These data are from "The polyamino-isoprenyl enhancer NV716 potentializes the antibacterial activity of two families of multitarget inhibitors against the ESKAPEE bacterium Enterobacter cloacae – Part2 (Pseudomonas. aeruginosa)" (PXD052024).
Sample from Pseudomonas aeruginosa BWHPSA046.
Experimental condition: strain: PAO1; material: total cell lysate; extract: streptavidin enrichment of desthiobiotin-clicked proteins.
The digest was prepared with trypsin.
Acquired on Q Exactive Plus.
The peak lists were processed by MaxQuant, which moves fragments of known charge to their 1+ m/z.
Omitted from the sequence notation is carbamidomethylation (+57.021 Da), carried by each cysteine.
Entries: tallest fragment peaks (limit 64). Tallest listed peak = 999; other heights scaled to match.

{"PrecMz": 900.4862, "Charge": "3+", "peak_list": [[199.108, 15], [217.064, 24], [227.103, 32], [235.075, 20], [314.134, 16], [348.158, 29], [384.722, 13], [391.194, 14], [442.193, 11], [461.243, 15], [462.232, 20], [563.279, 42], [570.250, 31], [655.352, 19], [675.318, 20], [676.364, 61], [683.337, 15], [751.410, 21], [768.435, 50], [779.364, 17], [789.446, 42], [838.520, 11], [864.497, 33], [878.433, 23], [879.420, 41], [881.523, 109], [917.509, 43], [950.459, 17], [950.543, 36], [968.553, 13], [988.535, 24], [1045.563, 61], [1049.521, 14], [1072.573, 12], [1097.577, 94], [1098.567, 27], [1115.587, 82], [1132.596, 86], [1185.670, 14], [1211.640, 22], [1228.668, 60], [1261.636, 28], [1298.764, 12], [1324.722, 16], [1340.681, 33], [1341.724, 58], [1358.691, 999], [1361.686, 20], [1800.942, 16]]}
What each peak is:
mz,ion
199.108,int. PE-CO
217.064,int. SM[+15.9949]-H2O
227.103,int. PE
235.075,int. SM[+15.9949]
314.134,int. PES
348.158,int. ISM[+15.9949]
384.722,b7 2+
391.194,y3
442.193,int. PESGA
461.243,int. LISM[+15.9949]
462.232,y4
563.279,y5
570.250,int. PESGAQ
655.352,b6
676.364,y6
751.410,b7-NH3
768.435,b7
789.446,y7
864.497,b8-NH3
881.523,b8
917.509,y8
950.543,b9-H2O
968.553,b9
988.535,y9
1045.563,y10
1097.577,b10-H2O
1098.567,b10-NH3
1115.587,b10
1132.596,y11
1211.640,b11-NH3
1228.668,b11
1261.636,y12
1324.722,b12-NH3
1340.681,y13-H2O
1358.691,y13
ID: [+43.0058]-LGKGQQLISM[+15.9949]LIPESGAQILTASER (prob. 45%); or LGK[+43.0058]GQQLISM[+15.9949]LIPESGAQILTASER (prob. 40%); or other (prob. 15%)
Too few site-determining ions to place the modification firmly.
Source protein: DNA gyrase subunit A (gyrA, P48372)